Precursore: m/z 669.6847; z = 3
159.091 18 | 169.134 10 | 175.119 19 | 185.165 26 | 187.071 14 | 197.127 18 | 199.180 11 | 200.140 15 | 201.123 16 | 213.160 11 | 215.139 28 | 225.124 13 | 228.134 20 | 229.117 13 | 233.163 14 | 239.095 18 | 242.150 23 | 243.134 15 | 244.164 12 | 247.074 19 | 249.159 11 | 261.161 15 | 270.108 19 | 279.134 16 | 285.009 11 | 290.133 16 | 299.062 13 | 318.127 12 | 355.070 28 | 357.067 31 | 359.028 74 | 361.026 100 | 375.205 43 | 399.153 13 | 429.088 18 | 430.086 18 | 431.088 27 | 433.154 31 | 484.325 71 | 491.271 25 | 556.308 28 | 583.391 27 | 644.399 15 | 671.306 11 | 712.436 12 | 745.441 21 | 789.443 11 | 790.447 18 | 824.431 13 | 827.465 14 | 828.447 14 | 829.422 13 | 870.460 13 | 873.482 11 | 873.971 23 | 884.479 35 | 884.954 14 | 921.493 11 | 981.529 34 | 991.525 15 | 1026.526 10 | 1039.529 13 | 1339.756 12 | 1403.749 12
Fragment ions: 175.119: y1 +R; 484.325: y4 +PVI; 583.391: y5 +V; 712.436: y6 +E; 827.465: y7 +D; 884.479: y8 +G; 981.529: y9 +P; 491.271: y9++; 243.134: b2 +EL; 1026.526: b8; 225.124: b2-H2O; 215.139: a2; 270.108: internal PGD; 399.153: internal PGDE
Ranked matches:
1. ELLSKYEYPGDEVPVIR [0.99]
Modifications: none; Formula: C92H143N21O29; Calculated mass: 2006.0361 Da; Error: -1.9 ppm; Matched intensity: 25%; Cleavages seen: 8 of 16; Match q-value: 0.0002; Protein match: Elongation factor Tu (tufA, O66429); Protein's organism: Aquifex aeolicus

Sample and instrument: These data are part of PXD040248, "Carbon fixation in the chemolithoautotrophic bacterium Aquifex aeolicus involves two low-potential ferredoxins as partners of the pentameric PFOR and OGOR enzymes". Organism of origin: Aquifex aeolicus. Sample details: strain: VF5; material: cells; medium: SME mineral medium with thiosulfate under H2/CO2; time: late exponential phase; extract: total protein extract (5% SDS), S-Trap digestion. The proteins had been digested by trypsin. Spectra were acquired by HCD fragmentation; the instrument was Q Exactive.